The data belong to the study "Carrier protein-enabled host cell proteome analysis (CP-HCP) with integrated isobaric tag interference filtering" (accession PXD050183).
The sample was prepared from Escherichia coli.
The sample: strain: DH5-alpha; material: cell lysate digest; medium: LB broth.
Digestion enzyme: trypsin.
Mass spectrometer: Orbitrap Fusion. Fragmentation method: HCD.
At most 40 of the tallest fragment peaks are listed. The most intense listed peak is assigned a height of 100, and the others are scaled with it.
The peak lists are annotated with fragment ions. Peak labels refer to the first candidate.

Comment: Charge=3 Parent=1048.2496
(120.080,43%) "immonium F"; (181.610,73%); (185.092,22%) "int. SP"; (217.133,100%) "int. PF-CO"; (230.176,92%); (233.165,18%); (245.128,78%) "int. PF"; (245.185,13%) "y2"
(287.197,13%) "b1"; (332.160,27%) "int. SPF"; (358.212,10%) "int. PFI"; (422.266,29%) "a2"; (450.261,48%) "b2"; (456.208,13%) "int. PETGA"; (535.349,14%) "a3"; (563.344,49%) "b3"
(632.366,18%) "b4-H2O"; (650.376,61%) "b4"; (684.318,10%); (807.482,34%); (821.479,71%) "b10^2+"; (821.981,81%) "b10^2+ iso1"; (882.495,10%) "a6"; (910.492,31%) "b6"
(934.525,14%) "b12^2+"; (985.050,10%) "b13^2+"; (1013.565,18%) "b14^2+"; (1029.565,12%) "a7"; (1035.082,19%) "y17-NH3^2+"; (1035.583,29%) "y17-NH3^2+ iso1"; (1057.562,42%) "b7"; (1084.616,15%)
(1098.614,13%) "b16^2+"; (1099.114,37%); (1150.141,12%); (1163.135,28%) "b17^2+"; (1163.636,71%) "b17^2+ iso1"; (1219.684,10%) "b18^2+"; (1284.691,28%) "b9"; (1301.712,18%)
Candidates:
1. [+229.1629]-GYLSPYFINK[+229.1629]PETGAVELESPFIL	0.99
Theoretical neutral mass: 3141.7044 Da
Precursor mass error: +7.2 ppm
Bond coverage: 15 of 23
Protein match: Chaperonin GroEL (groEL, P0A6F7)
Protein's organism: Escherichia coli
Residues whose order the peaks leave open: P5-Y6, I8-N9, P11-E12, A15-V16, E19-F22